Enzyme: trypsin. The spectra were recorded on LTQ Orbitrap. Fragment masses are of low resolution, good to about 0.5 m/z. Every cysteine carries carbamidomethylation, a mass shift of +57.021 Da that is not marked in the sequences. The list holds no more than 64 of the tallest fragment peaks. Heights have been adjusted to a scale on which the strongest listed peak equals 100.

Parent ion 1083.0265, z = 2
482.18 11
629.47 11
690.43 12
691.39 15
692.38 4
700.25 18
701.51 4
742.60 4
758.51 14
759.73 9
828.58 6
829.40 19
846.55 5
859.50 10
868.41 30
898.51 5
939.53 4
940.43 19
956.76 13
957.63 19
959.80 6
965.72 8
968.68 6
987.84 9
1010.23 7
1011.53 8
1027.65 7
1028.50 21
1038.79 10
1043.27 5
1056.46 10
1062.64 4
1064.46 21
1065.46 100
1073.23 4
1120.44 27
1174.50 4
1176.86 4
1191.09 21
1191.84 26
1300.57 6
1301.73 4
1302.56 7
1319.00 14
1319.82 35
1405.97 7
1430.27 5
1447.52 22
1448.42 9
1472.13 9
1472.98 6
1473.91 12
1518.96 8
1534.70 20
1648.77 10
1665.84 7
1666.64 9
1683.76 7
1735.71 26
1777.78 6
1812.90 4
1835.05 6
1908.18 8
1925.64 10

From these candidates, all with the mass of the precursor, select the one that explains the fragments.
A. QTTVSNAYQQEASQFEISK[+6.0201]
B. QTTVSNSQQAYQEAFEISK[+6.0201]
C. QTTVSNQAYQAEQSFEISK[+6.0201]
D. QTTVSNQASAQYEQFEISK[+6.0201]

Option B. For the b and y ions, the match counts are 12 for A, 19 for B, 12 for C and 12 for D.

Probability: 99%
Labelled peaks:
482.18	y4
629.47	y5
829.40	y7
957.63	y8
1120.44	y9
1319.82	y11
1534.70	y13
1648.77	y14
1735.71	y15
868.41	y15 2+
1835.05	y16
968.68	y17 2+
846.55	b8
1683.76	b15
1812.90	b16
1925.64	b17
939.53	y8-H2O
940.43	y8-NH3
1174.50	y10-NH3
1302.56	y11-NH3
859.50	y15-H2O 2+
1028.50	b10-NH3
1665.84	b15-H2O
1666.64	b15-NH3
690.43	a7
700.25	y6 or b7-H2O
1447.52	y12 or b13-H2O